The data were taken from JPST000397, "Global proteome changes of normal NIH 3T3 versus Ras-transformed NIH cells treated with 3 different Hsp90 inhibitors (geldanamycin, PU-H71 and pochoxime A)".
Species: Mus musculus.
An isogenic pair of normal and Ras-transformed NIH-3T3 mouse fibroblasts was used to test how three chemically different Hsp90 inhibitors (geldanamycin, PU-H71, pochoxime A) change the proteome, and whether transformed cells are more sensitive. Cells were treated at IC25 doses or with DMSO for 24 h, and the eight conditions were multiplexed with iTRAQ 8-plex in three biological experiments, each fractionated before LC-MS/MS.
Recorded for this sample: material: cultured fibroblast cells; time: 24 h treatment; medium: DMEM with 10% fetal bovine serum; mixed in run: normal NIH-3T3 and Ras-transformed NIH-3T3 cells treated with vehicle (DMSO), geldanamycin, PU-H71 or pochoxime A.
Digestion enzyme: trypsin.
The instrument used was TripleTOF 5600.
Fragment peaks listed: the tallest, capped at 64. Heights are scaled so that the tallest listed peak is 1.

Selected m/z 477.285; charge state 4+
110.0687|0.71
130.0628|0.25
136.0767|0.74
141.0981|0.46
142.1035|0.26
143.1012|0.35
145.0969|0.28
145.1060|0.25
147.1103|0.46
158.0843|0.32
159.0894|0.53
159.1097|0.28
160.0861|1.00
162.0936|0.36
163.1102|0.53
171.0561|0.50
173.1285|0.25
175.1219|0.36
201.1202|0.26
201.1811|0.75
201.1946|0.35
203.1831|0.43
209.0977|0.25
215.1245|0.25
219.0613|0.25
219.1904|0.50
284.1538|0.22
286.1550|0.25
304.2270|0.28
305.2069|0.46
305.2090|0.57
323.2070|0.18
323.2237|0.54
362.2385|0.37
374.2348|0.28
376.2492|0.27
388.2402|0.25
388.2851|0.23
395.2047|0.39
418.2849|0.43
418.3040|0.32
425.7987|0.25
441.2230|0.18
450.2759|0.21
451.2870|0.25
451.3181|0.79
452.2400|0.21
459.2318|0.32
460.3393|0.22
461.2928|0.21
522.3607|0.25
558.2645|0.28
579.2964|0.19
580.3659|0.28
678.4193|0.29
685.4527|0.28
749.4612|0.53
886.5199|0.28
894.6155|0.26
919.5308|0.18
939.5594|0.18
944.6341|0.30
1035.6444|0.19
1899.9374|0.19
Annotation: 451.3181 -> y(1), 580.3659 -> y(2), 461.2928 -> y(5)^2, 678.4193 -> b(3), 749.4612 -> b(4), 886.5199 -> b(5), 110.0687 -> Imm-H
Best candidate: [+304.2054]-M[+15.9949]LLAHVDLIEK[+304.2054]
Assignment confidence: 90%
PTMs: an iTRAQ 8-plex tag on the N-terminus, oxidation on M1 and an iTRAQ 8-plex tag on K11; Molecular formula: C72[13C]14H148N20[15N]2O23S; Bond coverage: 6 of 10; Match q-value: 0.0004; Protein match: DNA-directed RNA polymerases I, II, and III subunit RPABC5 (Polr2l, P62876); Residues: 48-58; Neutral mass: 1905.111 Da; Order not shown by the fragments: M1-L3, D7-I9